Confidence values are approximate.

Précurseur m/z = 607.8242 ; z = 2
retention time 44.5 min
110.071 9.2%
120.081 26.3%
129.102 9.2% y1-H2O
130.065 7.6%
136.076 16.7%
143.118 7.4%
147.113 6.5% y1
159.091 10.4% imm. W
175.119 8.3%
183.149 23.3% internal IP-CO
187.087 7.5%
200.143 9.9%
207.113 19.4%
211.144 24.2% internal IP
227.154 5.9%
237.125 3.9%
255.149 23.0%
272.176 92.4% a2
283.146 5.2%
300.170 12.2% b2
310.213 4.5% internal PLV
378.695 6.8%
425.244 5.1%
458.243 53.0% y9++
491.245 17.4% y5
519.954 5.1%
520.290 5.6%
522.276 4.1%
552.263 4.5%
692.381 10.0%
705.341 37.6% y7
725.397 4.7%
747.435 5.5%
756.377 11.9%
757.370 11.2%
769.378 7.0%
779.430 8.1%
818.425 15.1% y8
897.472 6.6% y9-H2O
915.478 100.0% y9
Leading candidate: WIPLVN(deam)GSAEK
P(correct): 0.98
Modified residues: deamidation on N6
Theoretical neutral mass: 1213.6343 Da
Precursor error: -0.4 ppm
Precursor neutral mass: 1213.634 Da

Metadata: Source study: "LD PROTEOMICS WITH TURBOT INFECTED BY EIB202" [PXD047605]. Sample origin: Scophthalmus maximus. Turbot were injected intraperitoneally with PBS, live Edwardsiella piscicida EIB202, or inactivated EIB202 to test how immune stimulation changes the liver lipid droplet proteome. Liver lipid droplets were isolated 48 hours after injection and analysed by label-free quantitative proteomics. Experimental condition: material: liver lipid droplets; time: 48 hours post-injection; treatment: PBS injection (control). Enzyme: trypsin. Data were collected with HCD fragmentation on Q Exactive HF.